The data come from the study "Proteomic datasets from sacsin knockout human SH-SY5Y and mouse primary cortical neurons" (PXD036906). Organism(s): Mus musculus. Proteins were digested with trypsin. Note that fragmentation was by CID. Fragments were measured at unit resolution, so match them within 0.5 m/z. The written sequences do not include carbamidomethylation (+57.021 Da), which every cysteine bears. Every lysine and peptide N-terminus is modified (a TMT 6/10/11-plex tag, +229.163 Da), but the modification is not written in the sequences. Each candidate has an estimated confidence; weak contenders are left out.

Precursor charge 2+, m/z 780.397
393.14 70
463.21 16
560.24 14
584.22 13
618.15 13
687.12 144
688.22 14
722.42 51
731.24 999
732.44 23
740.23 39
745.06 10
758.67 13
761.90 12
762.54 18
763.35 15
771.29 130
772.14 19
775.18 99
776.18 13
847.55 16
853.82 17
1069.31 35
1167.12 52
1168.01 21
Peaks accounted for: {"393.14": "b1", "463.21": "y2", "687.12": "b4-H3PO4", "688.22": "b4-H3PO4 isotope", "731.24": "precursor-H3PO4++", "771.29": "precursor-H2O++", "775.18": "y5", "776.18": "y5 isotope"}
Proposed peptides:
- YPQS[Phospho]PTNSK (prob. 95%)
Theoretical neutral mass: 1558.7798 Da
Backbone bonds with an ion: 3 of 8
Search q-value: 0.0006
Taxon: Mus musculus
Residues the ladder does not order: P2-S4, P5-N7, S8-K9